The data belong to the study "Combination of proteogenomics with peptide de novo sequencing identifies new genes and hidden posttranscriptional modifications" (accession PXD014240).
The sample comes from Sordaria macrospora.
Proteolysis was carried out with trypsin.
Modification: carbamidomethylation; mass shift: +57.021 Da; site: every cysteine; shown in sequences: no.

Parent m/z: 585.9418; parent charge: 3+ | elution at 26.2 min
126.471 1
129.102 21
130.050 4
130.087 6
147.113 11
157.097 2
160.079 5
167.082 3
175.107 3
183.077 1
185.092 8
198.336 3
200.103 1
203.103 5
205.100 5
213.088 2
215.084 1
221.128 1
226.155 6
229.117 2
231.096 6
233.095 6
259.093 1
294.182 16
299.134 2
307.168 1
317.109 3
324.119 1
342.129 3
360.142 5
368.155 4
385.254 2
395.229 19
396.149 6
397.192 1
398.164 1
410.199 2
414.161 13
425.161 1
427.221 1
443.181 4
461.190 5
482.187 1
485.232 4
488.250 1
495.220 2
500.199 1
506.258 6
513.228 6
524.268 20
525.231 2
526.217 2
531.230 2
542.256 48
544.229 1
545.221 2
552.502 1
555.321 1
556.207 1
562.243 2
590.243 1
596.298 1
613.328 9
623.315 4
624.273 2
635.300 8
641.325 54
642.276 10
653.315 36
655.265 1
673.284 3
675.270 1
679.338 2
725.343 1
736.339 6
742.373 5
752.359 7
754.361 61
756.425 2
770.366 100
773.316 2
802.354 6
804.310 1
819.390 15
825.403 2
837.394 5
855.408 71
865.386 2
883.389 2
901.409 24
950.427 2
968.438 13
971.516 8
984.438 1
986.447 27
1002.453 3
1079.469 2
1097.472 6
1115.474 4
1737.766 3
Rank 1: KPSGGDVEMTTEETFK - near certain
Mods: none
Calculated mass: 1754.8033 Da
Matched intensity: 82%
Cleavages seen: 12 of 15
Source protein: Ubiquitin carboxyl-terminal hydrolase (SMACR_06800, A0A8S8ZPZ3)
Measured neutral mass: 1754.804 Da
Residues whose order the peaks leave open: K1-P2, G4-D6
Annotated peaks: [(129.102, "y1-H2O"), (130.087, "y1-NH3"), (147.113, "y1"), (157.097, "b3++"), (167.082, "int. PS-H2O"), (175.107, "int. TT-CO"), (185.092, "int. PS"), (203.103, "int. TT"), (205.100, "int. MT-CO"), (213.088, "int. TE-H2O"), (215.084, "int. MT-H2O"), (226.155, "b2"), (229.117, "int. VE"), (231.096, "int. TE"), (233.095, "int. MT"), (259.093, "int. EE"), (294.182, "y2"), (299.134, "int. PSGG"), (317.109, "int. SGGD"), (342.129, "int. TEE-H2O"), (360.142, "int. TEE"), (395.229, "y3"), (410.199, "b5-NH3"), (414.161, "int. PSGGD"), (461.190, "int. TTEE"), (506.258, "y4-H2O"), (513.228, "int. PSGGDV"), (524.268, "y4"), (525.231, "b6-NH3"), (542.256, "b6"), (613.328, "a7"), (623.315, "b7-H2O"), (635.300, "y5-H2O"), (641.325, "b7"), (653.315, "y5"), (742.373, "a8"), (752.359, "b8-H2O"), (754.361, "y6"), (770.366, "b8"), (837.394, "y7-H2O"), (855.408, "y7"), (883.389, "b9-H2O"), (901.409, "b9"), (968.438, "y8-H2O"), (984.438, "b10-H2O"), (986.447, "y8"), (1002.453, "b10"), (1097.472, "y9-H2O")]